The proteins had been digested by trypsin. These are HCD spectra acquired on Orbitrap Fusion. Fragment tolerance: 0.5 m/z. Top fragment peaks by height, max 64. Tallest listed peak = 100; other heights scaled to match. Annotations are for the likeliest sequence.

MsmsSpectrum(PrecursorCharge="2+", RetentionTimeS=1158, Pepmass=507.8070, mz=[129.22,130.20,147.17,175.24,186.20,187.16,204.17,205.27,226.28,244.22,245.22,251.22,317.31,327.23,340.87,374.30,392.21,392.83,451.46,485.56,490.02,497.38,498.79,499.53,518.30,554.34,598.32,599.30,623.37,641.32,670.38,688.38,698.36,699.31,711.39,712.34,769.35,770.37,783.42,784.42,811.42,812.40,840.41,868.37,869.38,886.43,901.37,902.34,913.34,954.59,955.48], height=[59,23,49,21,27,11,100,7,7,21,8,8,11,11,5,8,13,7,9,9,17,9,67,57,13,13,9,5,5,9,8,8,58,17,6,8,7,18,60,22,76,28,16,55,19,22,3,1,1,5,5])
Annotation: 129.22 y(1)-H2O; 147.17 y(1); 186.20 y(2)-H2O; 204.17 y(2); 317.31 y(3); 327.23 b(3); 374.30 y(4); 451.46 y(10)++; 497.38 b(5); 498.79 p-H2O++; 518.30 y(6); 554.34 b(6); 623.37 b(7)-H2O; 641.32 b(7); 670.38 y(8)-H2O or a(8); 688.38 y(8); 698.36 b(8); 699.31 b(8) 13C; 811.42 b(9); 812.40 b(9) 13C; 868.37 b(10); 869.38 b(10) 13C
Call: LGRGIGSGLGK
Assignment confidence: 99%
Modifications: none | Elemental formula: C43H79N15O13 | Calculated monoisotopic mass: 1013.5982 Da | Mass error: +1.2 ppm | Backbone bonds with an ion: 8 of 10 | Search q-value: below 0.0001 | Measured neutral mass: 1013.599 Da | Residues whose order the peaks leave open: G2-R3, G4-I5